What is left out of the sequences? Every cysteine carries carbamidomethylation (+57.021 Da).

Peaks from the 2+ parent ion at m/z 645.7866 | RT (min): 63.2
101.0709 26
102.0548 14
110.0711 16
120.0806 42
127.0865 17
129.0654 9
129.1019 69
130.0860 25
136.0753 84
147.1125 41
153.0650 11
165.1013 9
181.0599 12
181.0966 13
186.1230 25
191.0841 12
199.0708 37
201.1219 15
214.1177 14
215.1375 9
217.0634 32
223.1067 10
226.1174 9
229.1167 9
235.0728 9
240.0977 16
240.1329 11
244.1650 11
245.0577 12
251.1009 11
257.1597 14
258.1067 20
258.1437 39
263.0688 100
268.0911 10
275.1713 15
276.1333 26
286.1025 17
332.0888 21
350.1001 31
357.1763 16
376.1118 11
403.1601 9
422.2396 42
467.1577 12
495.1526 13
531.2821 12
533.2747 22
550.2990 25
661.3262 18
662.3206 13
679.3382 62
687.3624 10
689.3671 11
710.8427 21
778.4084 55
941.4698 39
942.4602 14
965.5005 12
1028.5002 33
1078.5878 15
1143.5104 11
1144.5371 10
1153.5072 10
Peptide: M(+15.99)DSYVEQFQK, 99%
Chemical formula: C56H83N13O20S
Intensity explained: 72%
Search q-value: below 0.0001
Residues the ladder does not order: M1-D2
Peak annotations: y_1 (147.1125); y_2 (275.1713); y_3 (422.2396); y_4 (550.2990); y_5 (679.3382); y_6 (778.4084); y_7 (941.4698); y_8 (1028.5002); b_2 (263.0688); b_3 (350.1001); y_1-H2O (129.1019); y_1-NH3 (130.0860); y_2-H2O (257.1597); y_2-NH3 (258.1437); y_4-NH3 (533.2747); y_5-H2O (661.3262); b_2-CH4SO (199.0708); b_2-H2O (245.0577); b_3-CH4SO (286.1025); b_3-H2O (332.0888); b_4-H2O (495.1526); a_2 (235.0728); internal-VE-CO (201.1219); internal-SY-CO (223.1067); internal-VE (229.1167); internal-EQ-H2O (240.0977); internal-SY (251.1009); internal-EQ (258.1067); internal-QF (276.1333); internal-VEQ (357.1763); immonium Q (101.0709); immonium E (102.0548); immonium F (120.0806); immonium Y (136.0753)

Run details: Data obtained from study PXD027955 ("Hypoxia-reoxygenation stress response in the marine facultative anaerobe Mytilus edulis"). Sample species: Mytilus edulis. The sample: material: digestive gland mitochondria; extract: phosphoprotein enrichment; treatment: hypoxia-reoxygenation (10 min anoxia, 15 min reoxygenation). The enzyme used for digestion was trypsin. The experiment used Q Exactive as its mass spectrometer.